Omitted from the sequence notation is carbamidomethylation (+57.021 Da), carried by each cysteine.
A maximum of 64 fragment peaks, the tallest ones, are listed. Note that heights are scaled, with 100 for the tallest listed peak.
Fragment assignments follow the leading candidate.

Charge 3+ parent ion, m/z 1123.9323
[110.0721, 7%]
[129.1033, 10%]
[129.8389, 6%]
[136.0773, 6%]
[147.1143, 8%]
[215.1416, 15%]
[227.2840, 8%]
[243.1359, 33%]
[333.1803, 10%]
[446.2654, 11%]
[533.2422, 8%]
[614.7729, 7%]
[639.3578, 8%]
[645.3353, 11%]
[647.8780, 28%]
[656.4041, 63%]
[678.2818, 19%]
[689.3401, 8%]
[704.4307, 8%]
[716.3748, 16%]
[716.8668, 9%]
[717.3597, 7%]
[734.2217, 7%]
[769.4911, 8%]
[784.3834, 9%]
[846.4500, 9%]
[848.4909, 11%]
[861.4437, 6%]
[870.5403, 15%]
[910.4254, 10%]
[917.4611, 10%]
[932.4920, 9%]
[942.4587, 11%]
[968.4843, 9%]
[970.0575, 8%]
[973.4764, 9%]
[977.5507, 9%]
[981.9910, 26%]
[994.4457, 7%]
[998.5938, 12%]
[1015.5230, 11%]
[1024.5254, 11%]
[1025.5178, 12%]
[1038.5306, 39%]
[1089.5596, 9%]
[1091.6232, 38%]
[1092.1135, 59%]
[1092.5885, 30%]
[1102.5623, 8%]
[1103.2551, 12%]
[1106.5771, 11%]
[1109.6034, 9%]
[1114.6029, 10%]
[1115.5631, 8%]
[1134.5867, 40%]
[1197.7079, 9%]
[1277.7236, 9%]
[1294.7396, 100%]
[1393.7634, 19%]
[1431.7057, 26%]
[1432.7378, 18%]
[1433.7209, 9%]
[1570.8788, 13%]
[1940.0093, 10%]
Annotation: 147.1143 = y1; 333.1803 = y3; 446.2654 = y4; 656.4041 = y6; 769.4911 = y7; 870.5403 = y8; 998.5938 = y9; 1197.7079 = y11; 1294.7396 = y12; 647.8780 = y12++; 704.4307 = y13++; 243.1359 = b2; 1134.5867 = b10; 1431.7057 = b13; 716.3748 = b13++; 917.4611 = b17++; 981.9910 = b18++; 1038.5306 = b19++; 129.1033 = y1-H2O; 1277.7236 = y12-NH3; 639.3578 = y12-NH3++; 1109.6034 = y21-H2O++; 973.4764 = b18-NH3++; 215.1416 = a2; 645.3353 = internal PFTGEL; 110.0721 = imm(H)
Candidates:
#1 LELDDPSKVHPAEPFTGELPAQQTLPILGEK, 0.90
Mods: none
Chemical formula: C152H241N37O49
Calculated monoisotopic mass: 3368.7504 Da
Mass error: +7.3 ppm
Intensity explained: 54%
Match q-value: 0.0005

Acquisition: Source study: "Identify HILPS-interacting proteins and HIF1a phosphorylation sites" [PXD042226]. Source organism: Homo sapiens. Sample conditions: material: RNA pull-down eluate; treatment: bait: biotinylated antisense HILPS RNA (control). Proteolytic enzyme: trypsin. Instrument: Q Exactive, HCD.